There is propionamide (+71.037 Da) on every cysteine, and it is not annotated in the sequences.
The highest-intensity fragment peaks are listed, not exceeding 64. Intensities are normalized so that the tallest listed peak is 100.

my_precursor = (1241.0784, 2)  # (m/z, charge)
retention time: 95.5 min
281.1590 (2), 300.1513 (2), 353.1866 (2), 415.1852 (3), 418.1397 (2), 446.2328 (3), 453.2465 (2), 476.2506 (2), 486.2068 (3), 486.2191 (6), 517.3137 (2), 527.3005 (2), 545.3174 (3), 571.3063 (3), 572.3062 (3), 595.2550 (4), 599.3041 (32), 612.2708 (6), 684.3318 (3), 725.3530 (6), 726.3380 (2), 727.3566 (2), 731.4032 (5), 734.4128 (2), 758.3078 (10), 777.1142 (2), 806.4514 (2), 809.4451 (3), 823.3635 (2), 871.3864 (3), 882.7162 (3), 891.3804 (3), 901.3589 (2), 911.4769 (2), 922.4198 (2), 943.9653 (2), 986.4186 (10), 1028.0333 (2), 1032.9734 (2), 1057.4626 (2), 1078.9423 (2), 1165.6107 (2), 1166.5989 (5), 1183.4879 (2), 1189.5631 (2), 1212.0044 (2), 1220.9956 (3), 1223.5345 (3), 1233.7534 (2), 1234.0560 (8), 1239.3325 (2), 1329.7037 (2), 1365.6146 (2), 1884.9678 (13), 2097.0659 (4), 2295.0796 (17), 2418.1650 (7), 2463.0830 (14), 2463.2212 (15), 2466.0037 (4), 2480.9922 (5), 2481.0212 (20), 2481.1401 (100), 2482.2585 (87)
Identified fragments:
  595.2550 y5
  612.2708 b6
  725.3530 b7
  726.3380 y13-17^2+
  758.3078 y6
  871.3864 y7
  986.4186 y8
  1223.5345 b11-17
  1365.6146 b13-17
  2295.0796 y20
  2481.1401 prec
Suggested sequence: ADPQEAINCLNAAIDIYTDM(ox)GR (good)
Modifications: oxidation on M20
Calculated monoisotopic mass: 2480.1312 Da
Error: +4.5 ppm
Intensity explained: 34%
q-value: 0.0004
Protein: Beta-soluble NSF attachment protein (NAPB, Q9H115)
Protein positions: 95-116
Measured neutral mass: 2480.142 Da
Order taken from the database: A1-D2, P3-A6, N8-I14, T18-R22

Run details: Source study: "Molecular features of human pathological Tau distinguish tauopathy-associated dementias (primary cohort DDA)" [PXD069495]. Sample: Homo sapiens. Recorded for this sample: material: cerebral cortex; clinical group: chronic traumatic encephalopathy; extract: sarkosyl-insoluble fraction. Proteins were digested with trypsin. Spectra from timsTOF Pro.